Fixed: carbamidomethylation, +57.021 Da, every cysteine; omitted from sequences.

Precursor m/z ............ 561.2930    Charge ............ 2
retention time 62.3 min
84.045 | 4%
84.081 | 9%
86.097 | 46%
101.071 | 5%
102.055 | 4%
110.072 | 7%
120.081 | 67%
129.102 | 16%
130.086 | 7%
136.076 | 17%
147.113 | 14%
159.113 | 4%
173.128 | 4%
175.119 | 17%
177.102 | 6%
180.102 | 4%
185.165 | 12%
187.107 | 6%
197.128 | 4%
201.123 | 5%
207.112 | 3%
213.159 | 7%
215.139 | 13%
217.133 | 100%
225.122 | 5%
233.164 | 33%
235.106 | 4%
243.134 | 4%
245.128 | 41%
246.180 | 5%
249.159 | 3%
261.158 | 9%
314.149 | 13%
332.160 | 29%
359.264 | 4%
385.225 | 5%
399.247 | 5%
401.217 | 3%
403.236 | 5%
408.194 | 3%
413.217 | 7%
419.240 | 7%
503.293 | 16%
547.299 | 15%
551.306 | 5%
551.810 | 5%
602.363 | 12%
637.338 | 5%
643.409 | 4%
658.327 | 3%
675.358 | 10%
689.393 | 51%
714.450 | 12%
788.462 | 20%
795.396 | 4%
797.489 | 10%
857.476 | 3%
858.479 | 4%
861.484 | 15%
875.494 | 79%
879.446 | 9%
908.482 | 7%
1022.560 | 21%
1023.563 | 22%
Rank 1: ELGFQGAPFR (confidence 0.99)
Mods: none; Precursor error: +4.4 ppm; Intensity explained: 23%; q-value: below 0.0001; Observed mass: 1120.571 Da
Matched peaks: 120.081 [imm. F] | 86.097 [imm. L/I] | 175.119 [y(1)] | 547.299 [y(5)] | 215.139 [a(2)] | 675.358 [y(6)] | 879.446 [y(8)] | 419.240 [y(3)] | 225.122 [b(2)-18] | 101.071 [imm. Q] | 84.045 [imm. E-18] | 243.134 [b(2)] | 102.055 [a(1)] | 658.327 [y(6)-17]
Likely co-fragmented peptide: FLM[+15.9949]ANGLLVK [z=2] - 147.113 [y(1)] | 246.180 [y(2)] | 261.158 [b(2)] | 359.264 [y(3)] | 408.194 [b(3)] | 714.450 [y(7)] | 861.484 [y(8)]

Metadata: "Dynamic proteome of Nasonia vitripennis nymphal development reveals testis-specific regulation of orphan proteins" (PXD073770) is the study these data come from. Organism: Nasonia vitripennis. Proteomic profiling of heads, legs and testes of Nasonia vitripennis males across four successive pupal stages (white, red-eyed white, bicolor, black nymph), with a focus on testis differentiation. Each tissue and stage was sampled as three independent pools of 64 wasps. The protease here was trypsin. Run on Q Exactive HF.